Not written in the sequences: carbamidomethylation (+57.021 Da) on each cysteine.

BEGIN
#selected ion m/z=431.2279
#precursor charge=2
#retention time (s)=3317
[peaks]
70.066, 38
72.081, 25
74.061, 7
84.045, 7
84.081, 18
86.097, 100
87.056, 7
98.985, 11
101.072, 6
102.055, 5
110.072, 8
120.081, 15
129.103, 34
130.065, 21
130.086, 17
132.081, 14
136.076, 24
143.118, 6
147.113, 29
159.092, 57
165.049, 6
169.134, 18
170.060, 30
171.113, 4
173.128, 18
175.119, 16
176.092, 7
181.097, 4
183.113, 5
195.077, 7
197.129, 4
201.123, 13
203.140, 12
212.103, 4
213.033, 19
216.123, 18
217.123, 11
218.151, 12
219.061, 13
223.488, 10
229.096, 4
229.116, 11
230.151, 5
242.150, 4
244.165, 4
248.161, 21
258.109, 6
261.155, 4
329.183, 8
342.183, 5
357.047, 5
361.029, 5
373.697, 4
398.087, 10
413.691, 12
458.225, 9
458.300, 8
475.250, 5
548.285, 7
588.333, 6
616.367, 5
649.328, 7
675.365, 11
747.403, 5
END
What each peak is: 147.113 (y1), 218.151 (y2), 475.250 (y4), 588.333 (y5), 675.365 (y6), 129.103 (y1-H2O), 130.086 (y1-NH3), 201.123 (y2-NH3), 329.183 (y3-H2O), 458.225 (y4-NH3), 84.045 (immonium E-H2O), 84.081 (immonium K-NH3), 86.097 (immonium L/I), 101.072 (immonium Q), 102.055 (immonium E), 159.092 (immonium W)
Peptide: WSIQEAK, probability 99%
PTMs: none; Monoisotopic mass: 860.4392 Da; Precursor mass error: +2.4 ppm; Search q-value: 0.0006; Source protein: S5 DRBM domain-containing protein (sel-1, G5EFG0); Residues: 149-155; Neutral mass: 860.441 Da; Order not shown by the fragments: Q4-E5

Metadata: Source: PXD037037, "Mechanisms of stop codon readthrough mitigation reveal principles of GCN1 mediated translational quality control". Species in the dataset: Caenorhabditis elegans and Homo sapiens. Peptides were produced with trypsin as the protease. The mass spectrometer used was Q Exactive HF, with HCD as the fragmentation method.